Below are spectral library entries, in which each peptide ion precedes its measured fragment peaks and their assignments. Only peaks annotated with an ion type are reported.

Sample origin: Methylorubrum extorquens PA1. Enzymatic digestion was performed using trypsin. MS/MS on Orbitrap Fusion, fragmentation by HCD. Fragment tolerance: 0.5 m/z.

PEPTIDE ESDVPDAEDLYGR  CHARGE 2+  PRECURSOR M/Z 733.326
1035.50 -- 100.00 <y(9)>
518.40 -- 40.48 <y(9)²⁺>
332.13 -- 36.99 <b(3)>
823.44 -- 35.69 <y(7)>
314.08 -- 34.25 <b(3)-H2O>
1036.48 -- 25.61 <y(9) 13C>
403.16 -- 22.40 <a(4)>
938.49 -- 9.14 <y(8)>
199.14 -- 7.78 <b(2)-H2O>
508.31 -- 7.73 <y(4)>
232.13 -- 7.52 <y(2)>
431.13 -- 7.23 <b(4)>
175.18 -- 6.85 <y(1)>
217.05 -- 6.16 <b(2)>
395.11 -- 5.87 <y(3)>
P(correct): 99%

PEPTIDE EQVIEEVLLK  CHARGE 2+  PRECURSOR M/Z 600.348
240.04 -- 100.00 <b(2)-H2O>
730.48 -- 91.50 <y(6)>
339.11 -- 80.81 <b(3)-H2O>
843.72 -- 73.58 <y(7)>
942.70 -- 63.18 <y(8)>
258.07 -- 55.47 <b(2)>
129.16 -- 45.00 <y(1)-H2O>
731.55 -- 34.55 <y(6) 13C>
472.28 -- 32.03 <y(4)>
147.11 -- 32.01 <y(1)>
373.22 -- 29.15 <y(3)>
844.62 -- 27.37 <y(7) 13C>
943.65 -- 23.71 <y(8) 13C>
712.37 -- 18.01 <y(6)-H2O>
452.23 -- 11.76 <b(4)-H2O>
243.18 -- 11.17 <y(2)-NH3>
260.07 -- 11.05 <y(2)>
584.44 -- 10.49 <y(5)-NH3>
P(correct): 99%

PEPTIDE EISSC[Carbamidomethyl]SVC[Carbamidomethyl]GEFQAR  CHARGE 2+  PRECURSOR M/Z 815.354
867.43 -- 100.00 <y(7)>
707.31 -- 48.71 <y(6)>
215.25 -- 43.63 <a(2)>
1053.52 -- 38.96 <y(9)>
521.19 -- 36.21 <y(4)>
708.46 -- 19.07 <y(6) 13C>
175.05 -- 18.92 <y(1)>
966.54 -- 18.88 <y(8)>
868.55 -- 18.18 <y(7) 13C>
399.21 -- 18.13 <b(4)-H2O>
246.13 -- 16.52 <y(2)>
1387.56 -- 15.03 <y(12)>
374.21 -- 14.82 <y(3)>
1054.65 -- 14.07 <y(9) 13C>
312.08 -- 13.96 <b(3)-H2O>
225.08 -- 11.54 <b(2)-H2O>
243.07 -- 11.33 <b(2)>
1213.64 -- 10.16 <y(10)>
607.18 -- 9.92 <y(10)²⁺>
503.26 -- 8.13 <y(4)-H2O>
1300.58 -- 7.53 <y(11)>
849.45 -- 7.28 <y(7)-H2O>
650.34 -- 7.17 <y(5)>
P(correct): 99%